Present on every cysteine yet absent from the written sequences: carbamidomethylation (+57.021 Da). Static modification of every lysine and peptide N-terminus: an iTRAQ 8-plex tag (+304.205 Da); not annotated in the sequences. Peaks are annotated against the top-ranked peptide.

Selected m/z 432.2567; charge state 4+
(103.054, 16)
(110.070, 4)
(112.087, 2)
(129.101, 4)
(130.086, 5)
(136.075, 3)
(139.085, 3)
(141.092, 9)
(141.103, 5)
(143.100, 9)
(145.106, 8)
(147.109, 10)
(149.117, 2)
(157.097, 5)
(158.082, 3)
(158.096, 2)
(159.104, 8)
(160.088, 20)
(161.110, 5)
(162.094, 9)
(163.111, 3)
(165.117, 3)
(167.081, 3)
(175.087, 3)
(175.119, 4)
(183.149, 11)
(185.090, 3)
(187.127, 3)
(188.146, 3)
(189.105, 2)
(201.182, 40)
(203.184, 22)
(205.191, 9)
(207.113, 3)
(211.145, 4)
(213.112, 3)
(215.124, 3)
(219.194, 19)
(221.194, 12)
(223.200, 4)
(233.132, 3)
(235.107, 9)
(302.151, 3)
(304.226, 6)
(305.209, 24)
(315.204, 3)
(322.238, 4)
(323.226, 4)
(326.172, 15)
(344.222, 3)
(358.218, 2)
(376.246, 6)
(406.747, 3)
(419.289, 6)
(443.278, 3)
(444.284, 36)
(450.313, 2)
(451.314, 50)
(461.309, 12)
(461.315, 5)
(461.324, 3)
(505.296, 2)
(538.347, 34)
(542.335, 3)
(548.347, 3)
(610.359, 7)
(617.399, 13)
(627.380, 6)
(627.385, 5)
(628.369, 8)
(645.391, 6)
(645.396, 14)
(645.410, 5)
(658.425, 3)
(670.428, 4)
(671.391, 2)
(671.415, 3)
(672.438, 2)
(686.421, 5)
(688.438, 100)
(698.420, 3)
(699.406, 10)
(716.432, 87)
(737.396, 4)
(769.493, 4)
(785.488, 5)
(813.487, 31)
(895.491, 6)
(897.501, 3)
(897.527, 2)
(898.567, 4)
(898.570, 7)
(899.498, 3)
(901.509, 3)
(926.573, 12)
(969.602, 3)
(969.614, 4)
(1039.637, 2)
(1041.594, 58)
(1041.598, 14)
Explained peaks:
451.314,y(1) +K
538.347,y(2) +S
461.315,b(1) +R
645.396,b(3) +PS
716.432,b(4) +A
813.487,b(5) +P
926.573,b(6) +I
1041.598,b(7) +D
627.385,b(3)-H2O
628.369,b(3)-NH3
698.420,b(4)-H2O
699.406,b(4)-NH3
617.399,a(3)
688.438,a(4)
785.488,a(5)
898.570,a(6)
326.172,int(PID)
112.087,imm R-NH3
Candidate: RPSAPIDFSK
Posterior probability: 99%
Mods: only the fixed ones
Formula: C64[13C]14H128N20[15N]2O21
Precursor mass error: -3.3 ppm
Intensity explained: 42%
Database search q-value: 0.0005
Organism: Mus musculus
Measured neutral mass: 1724.998 Da

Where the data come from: The sample derives from Mus musculus. Sample conditions: material: cultured fibroblast cells; time: 24 h treatment; medium: DMEM with 10% fetal bovine serum; mixed in run: normal NIH-3T3 and Ras-transformed NIH-3T3 cells treated with vehicle (DMSO), geldanamycin, PU-H71 or pochoxime A. Proteins were proteolysed with trypsin. The instrument used was TripleTOF 5600.